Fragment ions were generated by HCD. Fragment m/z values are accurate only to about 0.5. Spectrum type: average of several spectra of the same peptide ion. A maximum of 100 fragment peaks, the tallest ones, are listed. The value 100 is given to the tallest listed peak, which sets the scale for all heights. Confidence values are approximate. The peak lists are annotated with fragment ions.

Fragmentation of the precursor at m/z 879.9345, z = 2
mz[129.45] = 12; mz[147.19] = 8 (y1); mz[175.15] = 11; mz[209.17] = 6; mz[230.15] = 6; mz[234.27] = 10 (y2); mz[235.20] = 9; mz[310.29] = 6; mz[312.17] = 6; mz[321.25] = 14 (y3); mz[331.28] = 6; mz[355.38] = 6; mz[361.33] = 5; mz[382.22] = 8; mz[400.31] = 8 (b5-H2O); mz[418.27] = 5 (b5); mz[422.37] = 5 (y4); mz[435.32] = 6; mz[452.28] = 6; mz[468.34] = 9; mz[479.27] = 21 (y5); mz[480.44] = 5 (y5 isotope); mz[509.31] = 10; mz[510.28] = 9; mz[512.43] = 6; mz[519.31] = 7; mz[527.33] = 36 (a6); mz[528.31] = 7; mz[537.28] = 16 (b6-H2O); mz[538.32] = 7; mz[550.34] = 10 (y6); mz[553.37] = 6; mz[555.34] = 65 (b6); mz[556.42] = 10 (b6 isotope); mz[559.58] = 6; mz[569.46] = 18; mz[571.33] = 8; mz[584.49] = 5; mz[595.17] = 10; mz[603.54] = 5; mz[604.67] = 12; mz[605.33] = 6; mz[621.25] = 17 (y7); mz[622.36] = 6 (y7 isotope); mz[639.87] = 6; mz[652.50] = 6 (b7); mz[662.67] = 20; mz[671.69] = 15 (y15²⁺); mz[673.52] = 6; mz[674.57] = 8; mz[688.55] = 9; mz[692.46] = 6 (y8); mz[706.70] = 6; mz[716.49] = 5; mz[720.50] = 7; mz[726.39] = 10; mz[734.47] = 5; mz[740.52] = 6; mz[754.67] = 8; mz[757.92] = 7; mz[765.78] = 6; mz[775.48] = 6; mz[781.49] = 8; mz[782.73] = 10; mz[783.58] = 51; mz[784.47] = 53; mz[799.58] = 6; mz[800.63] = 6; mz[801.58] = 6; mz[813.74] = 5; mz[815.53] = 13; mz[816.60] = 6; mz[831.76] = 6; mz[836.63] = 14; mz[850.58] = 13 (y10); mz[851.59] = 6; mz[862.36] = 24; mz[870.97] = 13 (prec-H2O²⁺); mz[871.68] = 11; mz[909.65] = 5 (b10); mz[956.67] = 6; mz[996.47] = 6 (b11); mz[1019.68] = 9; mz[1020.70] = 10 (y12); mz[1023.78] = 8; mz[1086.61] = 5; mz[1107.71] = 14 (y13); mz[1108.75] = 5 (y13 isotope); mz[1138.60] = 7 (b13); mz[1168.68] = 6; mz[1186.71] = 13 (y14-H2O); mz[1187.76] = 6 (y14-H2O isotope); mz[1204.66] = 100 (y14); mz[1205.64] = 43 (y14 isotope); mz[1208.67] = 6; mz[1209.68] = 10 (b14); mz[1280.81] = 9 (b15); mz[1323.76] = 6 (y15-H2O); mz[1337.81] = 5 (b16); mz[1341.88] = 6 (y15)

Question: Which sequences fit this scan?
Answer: GTSTAHPSGLSAAAAGTSSK
Match probability: 99%

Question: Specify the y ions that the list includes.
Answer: y1, y2, y3, y4, y5, y6, y7, y8, y10, y12, y13, y14 and y15.